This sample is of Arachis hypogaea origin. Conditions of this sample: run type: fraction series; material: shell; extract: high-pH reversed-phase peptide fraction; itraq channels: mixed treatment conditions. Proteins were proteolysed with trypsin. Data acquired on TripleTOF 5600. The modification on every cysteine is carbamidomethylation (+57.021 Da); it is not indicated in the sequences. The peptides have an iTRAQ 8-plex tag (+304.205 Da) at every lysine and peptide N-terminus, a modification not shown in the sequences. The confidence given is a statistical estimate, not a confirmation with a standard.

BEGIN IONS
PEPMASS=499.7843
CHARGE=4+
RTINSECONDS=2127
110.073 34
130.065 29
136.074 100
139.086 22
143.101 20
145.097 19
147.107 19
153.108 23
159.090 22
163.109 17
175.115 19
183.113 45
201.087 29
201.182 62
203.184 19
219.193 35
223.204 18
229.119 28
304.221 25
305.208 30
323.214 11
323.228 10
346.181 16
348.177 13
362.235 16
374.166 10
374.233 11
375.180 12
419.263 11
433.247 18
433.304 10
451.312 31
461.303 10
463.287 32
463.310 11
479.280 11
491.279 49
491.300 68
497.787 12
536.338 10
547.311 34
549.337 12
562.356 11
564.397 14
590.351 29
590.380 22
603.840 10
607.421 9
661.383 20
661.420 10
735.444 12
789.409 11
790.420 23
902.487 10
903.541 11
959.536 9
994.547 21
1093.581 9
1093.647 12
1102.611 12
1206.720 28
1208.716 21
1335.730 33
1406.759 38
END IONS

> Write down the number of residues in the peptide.
Its length is 11 residues.

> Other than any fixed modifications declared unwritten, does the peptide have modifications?
No, nothing to report.

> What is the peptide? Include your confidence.
WVAEIVEEEKR
Match confidence: 0.99
Close rivals: none

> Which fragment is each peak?
159.090 imm W, 175.115 y1+, 304.221 y2++, 305.208 whole tag, 433.247 y4++, 463.287 a1+, 491.300 b1+, 497.787 y5++, 547.311 y6++, 562.356 a2+, 590.351 b2+, 590.380 y2-NH3+, 603.840 y7++, 607.421 y2+, 661.383 b3+, 790.420 b4+, 902.487 b10-H2O++, 903.541 b5+, 994.547 y5+, 1093.647 y6+, 1206.720 y7+, 1335.730 y8+, 1406.759 y9+

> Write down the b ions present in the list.
b1, b2, b3, b4 and b5.